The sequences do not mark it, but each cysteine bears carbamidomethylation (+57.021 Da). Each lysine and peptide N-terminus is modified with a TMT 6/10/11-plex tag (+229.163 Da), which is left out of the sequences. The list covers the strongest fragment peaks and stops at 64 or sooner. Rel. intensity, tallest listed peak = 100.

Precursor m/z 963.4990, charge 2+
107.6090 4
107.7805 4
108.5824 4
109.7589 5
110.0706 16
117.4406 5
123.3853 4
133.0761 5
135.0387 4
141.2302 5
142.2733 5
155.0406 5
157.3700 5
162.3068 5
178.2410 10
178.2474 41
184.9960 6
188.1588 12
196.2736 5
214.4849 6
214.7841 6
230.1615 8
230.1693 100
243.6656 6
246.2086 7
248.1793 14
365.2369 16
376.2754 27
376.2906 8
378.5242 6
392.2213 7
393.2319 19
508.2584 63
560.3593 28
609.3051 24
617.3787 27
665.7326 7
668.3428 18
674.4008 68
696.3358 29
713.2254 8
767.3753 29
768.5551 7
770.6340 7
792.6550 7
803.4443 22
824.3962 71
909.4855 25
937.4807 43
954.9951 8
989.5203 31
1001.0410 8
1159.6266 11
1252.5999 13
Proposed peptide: YN(+0.98)TSAGIWEGGPSK (99%)
Modified residues: deamidation on N2; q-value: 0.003
Annotation: [(230.17, "whole tag"), (824.40, "b6"), (674.40, "y5"), (508.26, "b2"), (937.48, "b7"), (989.52, "y7"), (696.34, "b4"), (767.38, "b5"), (560.36, "y3"), (617.38, "y4"), (376.28, "y1"), (909.49, "a7"), (609.31, "b3"), (803.44, "y6"), (393.23, "b1"), (668.34, "a4"), (365.24, "a1"), (1252.60, "b9"), (1159.63, "y9"), (955.00, "prec-17(2+)")]

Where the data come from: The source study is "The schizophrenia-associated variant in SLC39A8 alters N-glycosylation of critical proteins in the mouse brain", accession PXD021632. The sample: organism: Mus musculus; material: cerebral cortex; time: adult; extract: N-glycopeptides (HILIC and multi-lectin enrichment, PNGase F deglycosylated); fraction: 8. The peptides result from digestion with trypsin. Acquisition details: instrument Orbitrap Fusion Lumos, fragmentation HCD.